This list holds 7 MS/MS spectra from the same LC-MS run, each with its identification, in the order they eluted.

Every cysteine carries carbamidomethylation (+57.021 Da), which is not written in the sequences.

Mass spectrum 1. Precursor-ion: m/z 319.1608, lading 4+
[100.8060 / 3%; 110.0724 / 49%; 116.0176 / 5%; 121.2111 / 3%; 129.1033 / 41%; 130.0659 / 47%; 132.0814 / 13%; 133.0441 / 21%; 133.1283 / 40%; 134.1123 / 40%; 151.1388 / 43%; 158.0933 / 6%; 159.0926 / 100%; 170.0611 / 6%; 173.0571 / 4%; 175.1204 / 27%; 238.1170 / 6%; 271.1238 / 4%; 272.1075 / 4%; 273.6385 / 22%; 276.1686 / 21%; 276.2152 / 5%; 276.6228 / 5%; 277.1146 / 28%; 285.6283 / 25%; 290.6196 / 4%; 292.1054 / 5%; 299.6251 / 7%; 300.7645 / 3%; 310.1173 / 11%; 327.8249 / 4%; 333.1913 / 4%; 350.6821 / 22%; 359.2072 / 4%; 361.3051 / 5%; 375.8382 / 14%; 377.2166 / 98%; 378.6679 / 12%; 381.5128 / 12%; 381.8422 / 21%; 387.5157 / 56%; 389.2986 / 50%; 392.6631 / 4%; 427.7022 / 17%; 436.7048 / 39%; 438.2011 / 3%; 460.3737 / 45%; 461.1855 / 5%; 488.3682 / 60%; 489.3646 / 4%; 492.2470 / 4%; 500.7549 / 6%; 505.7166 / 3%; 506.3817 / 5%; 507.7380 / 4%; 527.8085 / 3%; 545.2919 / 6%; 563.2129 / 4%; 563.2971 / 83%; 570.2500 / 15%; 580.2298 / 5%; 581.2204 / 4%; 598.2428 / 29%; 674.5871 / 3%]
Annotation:
110.0724  H immonium
133.0441  C(cam) immonium
158.0933  y(1)-NH3
159.0926  W immonium
173.0571  internal GD
175.1204  y(1)
273.6385  y(4)-NH3 2+
276.1686  y(2)
310.1173  internal GDH
350.6821  y(5) 2+
359.2072  y(3)-H2O
377.2166  y(3)
387.5157  y(9) 3+
427.7022  y(7)-H2O 2+
436.7048  y(7) 2+
461.1855  internal CKGD
500.7549  y(8) 2+
545.2919  y(4)-H2O
563.2971  y(4)
Suggested sequence: ICKGDHWTTR
ID confidence: firm, 99%
Other candidates: none
Explained intensity: 48%

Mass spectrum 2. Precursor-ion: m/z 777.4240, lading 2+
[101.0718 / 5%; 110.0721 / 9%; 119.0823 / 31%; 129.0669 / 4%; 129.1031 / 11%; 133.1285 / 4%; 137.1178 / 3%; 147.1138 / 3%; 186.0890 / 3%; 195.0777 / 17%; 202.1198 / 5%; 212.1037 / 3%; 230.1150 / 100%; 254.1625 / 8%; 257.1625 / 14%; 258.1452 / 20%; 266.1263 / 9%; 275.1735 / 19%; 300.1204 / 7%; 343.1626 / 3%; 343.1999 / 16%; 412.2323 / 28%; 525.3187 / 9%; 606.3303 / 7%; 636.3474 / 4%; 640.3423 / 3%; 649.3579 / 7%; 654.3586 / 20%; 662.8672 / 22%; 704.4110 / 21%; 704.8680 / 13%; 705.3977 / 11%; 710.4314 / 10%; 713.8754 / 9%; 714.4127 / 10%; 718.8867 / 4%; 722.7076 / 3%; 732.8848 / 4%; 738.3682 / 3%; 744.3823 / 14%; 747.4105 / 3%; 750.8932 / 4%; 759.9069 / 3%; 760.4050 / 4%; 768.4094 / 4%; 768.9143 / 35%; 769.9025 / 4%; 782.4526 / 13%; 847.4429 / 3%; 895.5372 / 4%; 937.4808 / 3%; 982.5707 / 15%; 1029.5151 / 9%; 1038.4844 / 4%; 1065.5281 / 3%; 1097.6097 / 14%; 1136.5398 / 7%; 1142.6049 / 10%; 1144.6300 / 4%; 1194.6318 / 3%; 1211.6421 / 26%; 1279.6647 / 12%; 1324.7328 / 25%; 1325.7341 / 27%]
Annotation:
101.0718  Q immonium
110.0721  H immonium
129.1031  y(1)-H2O
147.1138  y(1)
202.1198  a(2)
212.1037  b(2)-H2O
230.1150  b(2)
257.1625  y(2)-H2O
258.1452  y(2)-NH3
266.1263  internal HQ
275.1735  y(2)
343.1626  internal LND
343.1999  b(3)
412.2323  y(3)
525.3187  y(4)
606.3303  y(10) 2+
636.3474  y(5)-H2O
640.3423  b(11) 2+
654.3586  y(5)
662.8672  y(11) 2+
768.4094  precursor-H2O 2+
768.9143  precursor-NH3 2+
782.4526  y(6)
895.5372  y(7)
982.5707  y(8)
1029.5151  b(9)
1097.6097  y(9)
1142.6049  b(10)
1194.6318  y(10)-NH3
1211.6421  y(10)
1279.6647  b(11)
1324.7328  y(11)
1325.7341  y(11) isotope
Suggested sequence: TQLNDSLKEIHQK
ID confidence: firm, 99%
Other candidates: none
Explained intensity: 69%

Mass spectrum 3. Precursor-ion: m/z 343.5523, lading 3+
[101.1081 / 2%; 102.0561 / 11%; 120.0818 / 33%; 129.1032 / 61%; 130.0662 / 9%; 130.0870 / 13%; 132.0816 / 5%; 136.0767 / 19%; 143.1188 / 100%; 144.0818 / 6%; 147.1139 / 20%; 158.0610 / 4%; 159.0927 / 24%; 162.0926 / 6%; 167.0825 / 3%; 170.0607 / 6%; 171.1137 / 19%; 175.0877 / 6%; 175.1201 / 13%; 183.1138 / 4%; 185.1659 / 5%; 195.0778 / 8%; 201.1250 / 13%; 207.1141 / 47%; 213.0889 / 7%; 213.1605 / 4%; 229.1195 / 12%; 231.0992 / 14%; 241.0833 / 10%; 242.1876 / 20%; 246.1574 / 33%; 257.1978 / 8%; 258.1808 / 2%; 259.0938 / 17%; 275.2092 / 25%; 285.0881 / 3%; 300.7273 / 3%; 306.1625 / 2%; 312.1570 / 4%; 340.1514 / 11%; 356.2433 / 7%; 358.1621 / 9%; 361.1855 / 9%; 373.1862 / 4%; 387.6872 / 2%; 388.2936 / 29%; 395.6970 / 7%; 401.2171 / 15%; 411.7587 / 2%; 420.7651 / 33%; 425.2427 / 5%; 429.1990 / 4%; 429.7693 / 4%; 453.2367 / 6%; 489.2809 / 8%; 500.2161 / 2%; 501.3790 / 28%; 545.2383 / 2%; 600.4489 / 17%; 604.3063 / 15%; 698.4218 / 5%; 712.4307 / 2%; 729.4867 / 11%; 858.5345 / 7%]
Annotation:
101.1081  K immonium
102.0561  E immonium
129.1032  y(1)-H2O
130.0870  y(1)-NH3
143.1188  a(2)
147.1139  y(1)
171.1137  b(2)
257.1978  y(2)-H2O
258.1808  y(2)-NH3
275.2092  y(2)
300.7273  y(5) 2+
340.1514  internal VEE-H2O
356.2433  y(6)-H2O 2+
358.1621  internal VEE
388.2936  y(3)
420.7651  y(7)-H2O 2+
429.1990  b(4)
429.7693  y(7) 2+
501.3790  y(4)
600.4489  y(5)
729.4867  y(6)
858.5345  y(7)
Suggested sequence: AVEEVILKK
ID confidence: firm, 99%
Other candidates: none
Explained intensity: 50%

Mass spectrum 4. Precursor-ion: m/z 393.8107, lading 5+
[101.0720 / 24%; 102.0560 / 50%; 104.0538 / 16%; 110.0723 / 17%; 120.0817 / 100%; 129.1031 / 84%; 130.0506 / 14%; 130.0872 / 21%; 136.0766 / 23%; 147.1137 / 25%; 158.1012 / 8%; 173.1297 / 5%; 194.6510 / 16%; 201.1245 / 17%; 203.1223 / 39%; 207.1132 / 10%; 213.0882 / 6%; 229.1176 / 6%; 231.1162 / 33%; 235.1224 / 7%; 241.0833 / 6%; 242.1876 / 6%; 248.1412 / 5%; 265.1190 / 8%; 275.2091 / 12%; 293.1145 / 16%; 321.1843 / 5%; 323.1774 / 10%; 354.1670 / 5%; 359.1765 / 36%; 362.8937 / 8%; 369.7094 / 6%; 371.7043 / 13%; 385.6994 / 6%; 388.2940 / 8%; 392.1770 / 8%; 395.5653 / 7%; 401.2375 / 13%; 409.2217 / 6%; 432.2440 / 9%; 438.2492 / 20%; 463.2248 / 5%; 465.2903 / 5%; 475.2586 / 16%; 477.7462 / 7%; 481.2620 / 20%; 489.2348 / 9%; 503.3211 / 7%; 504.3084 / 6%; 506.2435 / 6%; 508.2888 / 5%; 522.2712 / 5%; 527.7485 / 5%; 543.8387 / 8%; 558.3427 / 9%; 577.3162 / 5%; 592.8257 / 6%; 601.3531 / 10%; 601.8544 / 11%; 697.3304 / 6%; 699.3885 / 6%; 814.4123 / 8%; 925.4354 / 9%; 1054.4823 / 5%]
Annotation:
101.0720  Q immonium
102.0560  E immonium
104.0538  M immonium
120.0817  F immonium
129.1031  y(1)-H2O
130.0872  y(1)-NH3
147.1137  y(1)
194.6510  y(3) 2+
203.1223  a(2)
231.1162  b(2)
275.2091  y(2)
359.1765  b(3)
362.8937  y(9) 3+
388.2940  y(3)
401.2375  y(10) 3+
503.3211  y(4)
506.2435  b(4)
543.8387  y(9) 2+
601.3531  y(10) 2+
601.8544  y(10) 2+ isotope
Suggested sequence: MVQFEEN[Deamidated]GRKEIDIKK
ID confidence: firm, 99%
Other candidates: none
Explained intensity: 58%

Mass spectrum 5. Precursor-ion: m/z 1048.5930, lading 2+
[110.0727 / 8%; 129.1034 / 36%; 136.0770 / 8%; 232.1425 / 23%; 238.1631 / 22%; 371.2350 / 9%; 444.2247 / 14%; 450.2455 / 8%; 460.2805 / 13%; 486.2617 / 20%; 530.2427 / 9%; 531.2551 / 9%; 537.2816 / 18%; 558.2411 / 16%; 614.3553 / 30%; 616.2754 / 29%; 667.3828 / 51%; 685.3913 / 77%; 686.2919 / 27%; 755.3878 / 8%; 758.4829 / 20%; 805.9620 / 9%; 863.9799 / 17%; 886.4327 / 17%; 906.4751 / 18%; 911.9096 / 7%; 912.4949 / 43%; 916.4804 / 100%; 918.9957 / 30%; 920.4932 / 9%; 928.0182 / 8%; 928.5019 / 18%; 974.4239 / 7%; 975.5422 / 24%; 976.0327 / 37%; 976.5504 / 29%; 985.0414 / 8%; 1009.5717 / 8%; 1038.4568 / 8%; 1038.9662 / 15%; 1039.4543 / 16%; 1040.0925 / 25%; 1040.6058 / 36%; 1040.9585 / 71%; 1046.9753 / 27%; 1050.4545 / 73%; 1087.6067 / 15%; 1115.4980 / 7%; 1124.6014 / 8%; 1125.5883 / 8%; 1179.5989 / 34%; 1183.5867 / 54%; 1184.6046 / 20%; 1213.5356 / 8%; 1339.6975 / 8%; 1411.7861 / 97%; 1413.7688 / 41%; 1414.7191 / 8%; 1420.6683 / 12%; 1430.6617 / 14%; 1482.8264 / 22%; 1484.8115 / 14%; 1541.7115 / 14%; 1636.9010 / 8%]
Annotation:
129.1034  y(1)-H2O
371.2350  b(3)
460.2805  y(4)
486.2617  b(4)
614.3553  b(5)
667.3828  b(6)-H2O
685.3913  b(6)
758.4829  y(7)
805.9620  y(15) 2+
918.9957  b(17) 2+
975.5422  b(18) 2+
1009.5717  b(9)
1087.6067  y(10)
1124.6014  b(10)
1411.7861  y(13)
1482.8264  y(14)
1636.9010  b(15)
Suggested sequence: LKEDKAPQVDVDKAVAELK
ID confidence: firm, 99%
Other candidates: none
Explained intensity: 32%

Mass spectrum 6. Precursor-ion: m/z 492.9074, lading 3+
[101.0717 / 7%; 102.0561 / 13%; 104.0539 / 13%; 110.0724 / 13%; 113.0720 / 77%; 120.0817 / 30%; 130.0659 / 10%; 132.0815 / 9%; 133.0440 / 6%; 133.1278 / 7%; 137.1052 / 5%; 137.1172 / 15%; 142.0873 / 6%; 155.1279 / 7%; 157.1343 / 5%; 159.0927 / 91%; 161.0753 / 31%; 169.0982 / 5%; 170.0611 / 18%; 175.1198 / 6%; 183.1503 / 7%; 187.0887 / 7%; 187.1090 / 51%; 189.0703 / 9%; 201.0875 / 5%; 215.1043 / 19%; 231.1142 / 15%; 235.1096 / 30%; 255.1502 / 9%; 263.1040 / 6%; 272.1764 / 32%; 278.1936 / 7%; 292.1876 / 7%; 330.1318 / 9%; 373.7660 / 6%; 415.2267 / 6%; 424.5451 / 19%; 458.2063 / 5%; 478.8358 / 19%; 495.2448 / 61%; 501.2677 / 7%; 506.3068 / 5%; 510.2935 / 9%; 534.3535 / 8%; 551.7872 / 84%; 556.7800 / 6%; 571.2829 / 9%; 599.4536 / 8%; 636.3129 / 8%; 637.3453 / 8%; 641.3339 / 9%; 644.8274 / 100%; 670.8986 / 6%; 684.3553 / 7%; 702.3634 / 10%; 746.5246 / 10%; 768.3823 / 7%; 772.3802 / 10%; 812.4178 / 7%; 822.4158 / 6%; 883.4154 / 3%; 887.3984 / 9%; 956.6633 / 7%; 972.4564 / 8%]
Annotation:
101.0717  Q immonium
104.0539  M immonium
133.0440  C(cam) immonium
159.0927  W immonium
161.0753  a(2)
175.1198  y(1)
189.0703  b(2)
272.1764  y(2)
415.2267  y(6) 2+
495.2448  y(7) 2+
551.7872  y(8) 2+
571.2829  y(4)-NH3
636.3129  y(9)-NH3 2+
644.8274  y(9) 2+
812.4178  y(6)-NH3
972.4564  y(7)-NH3
Suggested sequence: GMWICQICRPR
ID confidence: firm, 99%
Other candidates: none
Explained intensity: 46%

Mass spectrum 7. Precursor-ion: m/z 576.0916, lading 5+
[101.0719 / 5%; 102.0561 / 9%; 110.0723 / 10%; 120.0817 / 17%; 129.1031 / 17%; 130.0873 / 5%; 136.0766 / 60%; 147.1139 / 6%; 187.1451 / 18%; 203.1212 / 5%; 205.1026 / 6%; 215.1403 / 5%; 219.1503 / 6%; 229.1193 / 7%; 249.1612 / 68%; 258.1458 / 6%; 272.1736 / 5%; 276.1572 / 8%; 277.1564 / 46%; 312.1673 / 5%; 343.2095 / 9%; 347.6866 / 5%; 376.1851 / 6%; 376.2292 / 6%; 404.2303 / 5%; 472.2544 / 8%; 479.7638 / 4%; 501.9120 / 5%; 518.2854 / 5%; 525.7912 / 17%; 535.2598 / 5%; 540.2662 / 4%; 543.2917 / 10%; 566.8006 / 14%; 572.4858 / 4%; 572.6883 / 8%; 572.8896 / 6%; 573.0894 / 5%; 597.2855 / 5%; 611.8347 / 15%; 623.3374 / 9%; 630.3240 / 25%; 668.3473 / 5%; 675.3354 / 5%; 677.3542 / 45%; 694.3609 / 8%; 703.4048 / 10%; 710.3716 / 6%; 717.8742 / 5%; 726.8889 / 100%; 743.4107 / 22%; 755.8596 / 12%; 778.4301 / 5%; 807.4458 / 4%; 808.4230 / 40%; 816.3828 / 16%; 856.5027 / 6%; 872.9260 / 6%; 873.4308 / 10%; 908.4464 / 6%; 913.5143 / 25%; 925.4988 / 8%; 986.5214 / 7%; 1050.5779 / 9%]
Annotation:
101.0719  Q immonium
102.0561  E immonium
110.0723  H immonium
129.1031  y(1)-H2O
130.0873  y(1)-NH3
136.0766  Y immonium
147.1139  y(1)
205.1026  b(3) 2+
258.1458  y(2)-H2O
276.1572  y(2)
312.1673  b(5) 2+
347.6866  b(6) 2+
404.2303  b(7) 2+
518.2854  y(4)
566.8006  y(10) 2+
572.4858  precursor-H2O 5+
572.6883  precursor-NH3 5+
572.8896  precursor-NH3 5+ isotope
573.0894  precursor-NH3 5+ 2nd isotope
623.3374  b(5)
694.3609  b(6)
703.4048  y(6)
807.4458  b(7)
816.3828  b(13) 2+
872.9260  b(14) 2+
908.4464  b(15) 2+
Suggested sequence: HRDLTALCKEYDELAETQGKLEEK
ID confidence: good, 90%
Other candidates: none
Explained intensity: 29%
Likely also present: IYVMATHGILSAEAPR (3+, m/z 576.98): y(2) 272.1736, b(2) 277.1564, y(3) 343.2095, y(4) 472.2544, y(5) 543.2917, y(6) 630.3240, y(7) 743.4107, b(8) 873.4308, y(9) 913.5143, b(9) 986.5214, y(10) 1050.5779

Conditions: The sample is from Homo sapiens. Experimental condition: extract: whole proteome; method: triplex SILAC (light/medium/heavy), basic reversed-phase fractionation, Q Exactive; silac mix: light DMSO, medium lenalidomide 1 uM, heavy lenalidomide 10 uM; fraction: 21. Digestion: trypsin. MS/MS fragmentation: HCD.